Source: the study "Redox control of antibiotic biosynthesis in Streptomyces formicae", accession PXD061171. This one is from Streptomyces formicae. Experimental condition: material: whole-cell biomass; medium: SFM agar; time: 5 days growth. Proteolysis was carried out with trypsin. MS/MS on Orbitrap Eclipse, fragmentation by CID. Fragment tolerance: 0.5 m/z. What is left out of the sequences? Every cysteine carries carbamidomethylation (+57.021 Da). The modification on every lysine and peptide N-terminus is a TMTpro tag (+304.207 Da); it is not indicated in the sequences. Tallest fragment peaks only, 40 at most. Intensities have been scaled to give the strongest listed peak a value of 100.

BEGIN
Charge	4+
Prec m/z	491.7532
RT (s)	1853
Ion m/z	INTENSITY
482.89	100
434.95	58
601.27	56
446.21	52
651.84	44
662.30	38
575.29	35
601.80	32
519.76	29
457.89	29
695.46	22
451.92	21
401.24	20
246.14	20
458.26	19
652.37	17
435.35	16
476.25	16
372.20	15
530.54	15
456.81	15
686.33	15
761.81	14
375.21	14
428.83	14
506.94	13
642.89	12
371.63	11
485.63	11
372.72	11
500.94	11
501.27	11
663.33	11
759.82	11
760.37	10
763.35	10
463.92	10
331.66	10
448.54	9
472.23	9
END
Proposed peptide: HGGGRPTAYTSEAEAR (99%)
Intensity explained: 50%
Bonds covered: 8 of 15
Species: Streptomyces formicae
Observed mass: 1962.984 Da
Peak labels: 434.95 = b10^3+, 601.27 = b9^2+, 446.21 = y4, 651.84 = b10^2+, 662.30 = y6, 575.29 = y5, 519.76 = b8^2+, 695.46 = b11^2+, 246.14 = y2, 761.81 = y15^2+, 375.21 = y3, 642.89 = b10-H2O^2+, 663.33 = y6 M+1, 759.82 = b12^2+, 763.35 = y7, 463.92 = y8^2+ or b11^3+, 331.66 = y6^2+